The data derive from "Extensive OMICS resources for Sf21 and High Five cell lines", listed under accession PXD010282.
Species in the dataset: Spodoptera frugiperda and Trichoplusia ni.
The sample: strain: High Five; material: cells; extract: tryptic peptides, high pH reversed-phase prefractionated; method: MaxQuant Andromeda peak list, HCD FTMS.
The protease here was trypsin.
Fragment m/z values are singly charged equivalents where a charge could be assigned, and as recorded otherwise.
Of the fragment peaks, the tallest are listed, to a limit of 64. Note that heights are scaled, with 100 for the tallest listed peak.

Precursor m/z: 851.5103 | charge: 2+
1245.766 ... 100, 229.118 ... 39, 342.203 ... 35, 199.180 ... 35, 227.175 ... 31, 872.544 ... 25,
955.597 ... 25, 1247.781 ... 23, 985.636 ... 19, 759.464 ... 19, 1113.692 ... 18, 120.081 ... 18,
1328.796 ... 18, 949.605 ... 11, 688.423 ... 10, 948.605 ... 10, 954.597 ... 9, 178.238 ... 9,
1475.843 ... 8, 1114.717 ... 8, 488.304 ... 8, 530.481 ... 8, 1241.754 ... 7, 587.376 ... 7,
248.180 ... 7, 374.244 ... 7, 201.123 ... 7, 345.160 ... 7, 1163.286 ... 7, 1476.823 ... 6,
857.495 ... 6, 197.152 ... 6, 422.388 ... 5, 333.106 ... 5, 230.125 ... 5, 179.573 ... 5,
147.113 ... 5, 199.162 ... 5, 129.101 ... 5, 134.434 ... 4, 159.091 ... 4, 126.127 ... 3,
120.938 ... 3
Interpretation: LIFSQQLLATVLEVK
Estimated confidence: 0.99
Modifications: none; Molecular formula: C80H136N18O22; Mass error: -0.9 ppm; Share of listed intensity explained: 43%; Backbone bonds with an ion: 11 of 14; Protein match: Eukaryotic translation initiation factor 5B (LOC113507680, A0A7E5X1N7); Position in protein: 817-831; Order taken from the database: L12-V14
Interpreted peaks: 342.20: int VLE | 199.18: a2 | 227.18: b2 | 872.54: y8 | 985.64: y9 | 759.46: y7 | 1113.69: y10 | 120.08: immonium F | 688.42: y6 | 1475.84: y13 | 488.30: y4 | 1241.75: y11 | 587.38: y5 | 374.24: b3 | 147.11: y1 | 129.10: y1-H2O